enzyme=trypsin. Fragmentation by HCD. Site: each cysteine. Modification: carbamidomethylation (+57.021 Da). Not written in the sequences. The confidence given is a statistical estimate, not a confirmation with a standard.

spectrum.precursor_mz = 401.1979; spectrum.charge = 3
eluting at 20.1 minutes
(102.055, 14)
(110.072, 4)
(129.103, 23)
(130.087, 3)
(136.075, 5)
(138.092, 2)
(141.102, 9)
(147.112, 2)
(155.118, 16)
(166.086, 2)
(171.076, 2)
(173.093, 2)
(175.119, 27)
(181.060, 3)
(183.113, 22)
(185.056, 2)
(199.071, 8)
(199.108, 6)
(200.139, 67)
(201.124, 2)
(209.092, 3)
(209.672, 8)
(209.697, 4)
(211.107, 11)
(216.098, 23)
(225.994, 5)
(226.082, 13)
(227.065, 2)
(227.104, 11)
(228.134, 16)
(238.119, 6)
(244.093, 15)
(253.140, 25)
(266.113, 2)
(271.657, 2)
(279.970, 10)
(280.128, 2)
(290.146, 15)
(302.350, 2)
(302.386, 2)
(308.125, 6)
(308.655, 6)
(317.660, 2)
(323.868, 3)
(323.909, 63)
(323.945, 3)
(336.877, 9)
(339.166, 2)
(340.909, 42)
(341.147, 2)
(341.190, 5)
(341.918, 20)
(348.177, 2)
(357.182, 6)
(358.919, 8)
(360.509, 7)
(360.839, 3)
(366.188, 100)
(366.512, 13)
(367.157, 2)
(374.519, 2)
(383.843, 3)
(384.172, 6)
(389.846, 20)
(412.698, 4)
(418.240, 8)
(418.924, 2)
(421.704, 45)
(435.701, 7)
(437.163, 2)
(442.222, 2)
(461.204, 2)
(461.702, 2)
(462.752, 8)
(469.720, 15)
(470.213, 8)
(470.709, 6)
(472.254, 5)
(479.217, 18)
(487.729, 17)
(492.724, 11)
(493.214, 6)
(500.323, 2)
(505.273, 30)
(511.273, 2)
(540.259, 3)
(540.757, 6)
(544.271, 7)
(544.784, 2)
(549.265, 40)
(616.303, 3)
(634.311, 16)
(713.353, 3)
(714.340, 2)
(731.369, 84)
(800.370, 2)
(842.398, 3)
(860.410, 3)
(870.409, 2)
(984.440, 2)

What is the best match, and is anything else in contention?
NLNEPESKDR (prob. 0.99)

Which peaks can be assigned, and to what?
102.055 is Imm-E; 175.119 is y1; 199.108 is EP-CO internal; 200.139 is a2; 209.092 is EP-H2O internal; 211.107 is b2-NH3; 216.098 is NE-CO internal; 226.082 is NE-H2O internal; 227.104 is EP internal; 228.134 is b2; 244.093 is NE internal; 253.140 is y4++; 290.146 is y2; 308.655 is y5-H2O++; 317.660 is y5++; 341.147 is NEP internal; 357.182 is y6-H2O++; 366.188 is y6++; 418.240 is y3; 421.704 is y7-H2O++; 479.217 is y8-NH3++; 487.729 is y8++; 505.273 is y4; 544.271 is y9++; 616.303 is y5-H2O; 634.311 is y5; 713.353 is y6-H2O; 714.340 is y6-NH3; 731.369 is y6; 842.398 is y7-H2O; 860.410 is y7